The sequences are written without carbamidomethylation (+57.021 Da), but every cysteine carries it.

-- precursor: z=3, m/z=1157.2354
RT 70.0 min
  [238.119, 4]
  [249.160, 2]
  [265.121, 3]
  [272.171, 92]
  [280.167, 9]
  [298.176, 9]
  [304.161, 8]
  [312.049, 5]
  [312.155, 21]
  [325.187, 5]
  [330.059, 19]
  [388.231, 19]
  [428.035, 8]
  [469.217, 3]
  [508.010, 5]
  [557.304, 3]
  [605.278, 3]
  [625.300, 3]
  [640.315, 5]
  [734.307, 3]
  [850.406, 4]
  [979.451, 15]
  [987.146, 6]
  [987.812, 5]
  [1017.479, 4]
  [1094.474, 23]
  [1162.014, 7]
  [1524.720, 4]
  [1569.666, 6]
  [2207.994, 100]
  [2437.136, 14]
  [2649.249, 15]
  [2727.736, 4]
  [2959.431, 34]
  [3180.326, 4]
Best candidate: VNPLSPVDLVIDHSVTVDRFGDDEAFEDNVR
Match confidence: fairly high, 90%
Chemical formula: C151H233N41O53 | Calculated monoisotopic mass: 3468.6797 Da | Error: +1.3 ppm | Matched intensity: 52% | Bond coverage: 7 of 30 | Precursor neutral mass: 3468.684 Da | Order not shown by the fragments: V1-S5, P6-I11, H13-D22, A25-D28, N29-R31
Peak annotations:
280.167	int(PLS-H2O)
298.176	int(PLS)
312.155	int(PVD)
325.187	int(NPL)
388.231	y3
850.406	y7
979.451	y8
1094.474	y9
1162.014	y20^2+
2207.994	y19
2959.431	y26

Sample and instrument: The enzyme used for digestion was trypsin.